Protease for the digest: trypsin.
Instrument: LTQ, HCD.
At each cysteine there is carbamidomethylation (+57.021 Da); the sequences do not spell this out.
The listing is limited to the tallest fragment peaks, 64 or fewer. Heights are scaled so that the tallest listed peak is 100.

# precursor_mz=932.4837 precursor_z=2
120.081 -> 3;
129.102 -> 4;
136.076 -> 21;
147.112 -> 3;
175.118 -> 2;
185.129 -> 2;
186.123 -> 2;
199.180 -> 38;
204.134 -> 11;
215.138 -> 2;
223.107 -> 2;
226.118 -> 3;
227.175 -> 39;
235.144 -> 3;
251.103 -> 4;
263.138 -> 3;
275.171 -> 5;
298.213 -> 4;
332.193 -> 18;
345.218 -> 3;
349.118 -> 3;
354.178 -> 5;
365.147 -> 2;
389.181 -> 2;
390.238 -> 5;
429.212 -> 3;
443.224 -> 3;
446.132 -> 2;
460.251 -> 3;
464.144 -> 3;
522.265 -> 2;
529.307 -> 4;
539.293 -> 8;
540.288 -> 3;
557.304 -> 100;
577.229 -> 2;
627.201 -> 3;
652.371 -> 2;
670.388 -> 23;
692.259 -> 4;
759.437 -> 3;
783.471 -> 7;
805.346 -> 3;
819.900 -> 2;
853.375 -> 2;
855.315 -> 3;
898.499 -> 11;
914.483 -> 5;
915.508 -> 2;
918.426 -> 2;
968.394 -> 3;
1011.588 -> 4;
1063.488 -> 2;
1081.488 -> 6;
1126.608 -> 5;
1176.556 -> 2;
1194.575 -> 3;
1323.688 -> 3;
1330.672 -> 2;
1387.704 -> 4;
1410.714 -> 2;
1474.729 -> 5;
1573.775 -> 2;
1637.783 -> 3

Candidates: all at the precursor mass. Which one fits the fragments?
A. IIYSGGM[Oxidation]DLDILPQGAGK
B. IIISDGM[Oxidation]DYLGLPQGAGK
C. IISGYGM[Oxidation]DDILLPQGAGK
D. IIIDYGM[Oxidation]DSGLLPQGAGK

Answer: A

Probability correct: 0.99
Explained peaks: 129.10 -> y1-H2O, 136.08 -> imm Y, 147.11 -> y1, 186.12 -> y2-H2O, 199.18 -> a2, 204.13 -> y2, 223.11 -> int YS-CO, 226.12 -> int PQ, 227.18 -> b2, 251.10 -> int YS, 275.17 -> y3, 332.19 -> y4, 349.12 -> int SGGM[Oxidation], 354.18 -> int PQGA, 365.15 -> int YSGG, 390.24 -> b3, 443.22 -> y5-NH3, 460.25 -> y5, 557.30 -> y6, 670.39 -> y7, 783.47 -> y8, 853.38 -> b8, 898.50 -> y9, 1011.59 -> y10, 1081.49 -> b10, 1126.61 -> y11, 1176.56 -> b11-H2O, 1194.58 -> b11, 1323.69 -> y14-CH4SO, 1330.67 -> y13, 1410.71 -> y15-CH4SO, 1474.73 -> y15, 1573.78 -> y16-CH4SO, 1637.78 -> y16